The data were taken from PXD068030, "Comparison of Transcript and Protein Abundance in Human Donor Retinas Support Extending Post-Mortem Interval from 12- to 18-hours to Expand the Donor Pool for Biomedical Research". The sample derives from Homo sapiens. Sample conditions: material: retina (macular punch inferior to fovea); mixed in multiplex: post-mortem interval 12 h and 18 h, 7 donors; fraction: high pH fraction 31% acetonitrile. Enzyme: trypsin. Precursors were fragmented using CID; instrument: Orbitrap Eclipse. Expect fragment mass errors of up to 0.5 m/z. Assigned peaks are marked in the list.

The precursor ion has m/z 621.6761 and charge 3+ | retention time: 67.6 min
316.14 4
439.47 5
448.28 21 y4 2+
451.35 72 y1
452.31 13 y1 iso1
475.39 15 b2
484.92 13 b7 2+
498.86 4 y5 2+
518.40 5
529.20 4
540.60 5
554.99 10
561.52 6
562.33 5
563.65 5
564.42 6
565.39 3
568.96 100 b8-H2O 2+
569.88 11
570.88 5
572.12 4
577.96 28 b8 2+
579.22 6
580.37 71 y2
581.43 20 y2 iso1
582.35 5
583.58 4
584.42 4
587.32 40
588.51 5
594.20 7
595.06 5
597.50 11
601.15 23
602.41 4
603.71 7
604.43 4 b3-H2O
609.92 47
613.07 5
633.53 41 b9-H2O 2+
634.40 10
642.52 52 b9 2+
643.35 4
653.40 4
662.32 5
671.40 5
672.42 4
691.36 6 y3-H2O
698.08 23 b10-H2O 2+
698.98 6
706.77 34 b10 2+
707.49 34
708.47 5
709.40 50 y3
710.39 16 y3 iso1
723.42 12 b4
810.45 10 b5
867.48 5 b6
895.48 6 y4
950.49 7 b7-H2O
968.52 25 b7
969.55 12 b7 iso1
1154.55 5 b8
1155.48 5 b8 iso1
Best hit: (+304.21)-GIFTSGTWEEK(+304.21)
Est. probability: 99%
Bond coverage: 8 of 10; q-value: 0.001; Source protein: Rab3 GTPase-activating protein catalytic subunit (RAB3GAP1, Q15042); Organism: Homo sapiens; Residues whose order the peaks leave open: G1-I2, F3-T4